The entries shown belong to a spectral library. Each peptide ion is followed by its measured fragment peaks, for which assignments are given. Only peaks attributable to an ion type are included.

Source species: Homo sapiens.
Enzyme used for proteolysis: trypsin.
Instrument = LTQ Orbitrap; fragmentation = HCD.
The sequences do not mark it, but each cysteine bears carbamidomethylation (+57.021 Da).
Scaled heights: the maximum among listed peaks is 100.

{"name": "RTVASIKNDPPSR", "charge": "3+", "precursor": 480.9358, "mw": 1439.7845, "mz_array": [175.1190, 201.1237, 228.6311, 359.2069, 426.7611, 427.2484, 428.2659, 435.7604, 456.2575, 475.2631, 484.7634, 493.2759, 497.2823, 515.2950, 571.2833, 600.3840, 628.3792, 685.3271, 756.4668], "intensity_array": [8.3, 7.0, 7.0, 7.3, 4.3, 5.8, 5.8, 6.6, 100.0, 6.7, 6.3, 24.4, 6.1, 23.1, 3.5, 21.3, 23.4, 14.9, 6.5], "assignment": ["y1", "internal TV", "y4 2+", "y3", "b8-H2O 2+", "b8-NH3 2+", "b4", "b8 2+", "y4", "precursor-NH3 3+", "b9-NH3 2+", "b9 2+", "b5-H2O", "b5", "y5", "a6", "b6", "y6", "b7"]}
Estimated confidence: secure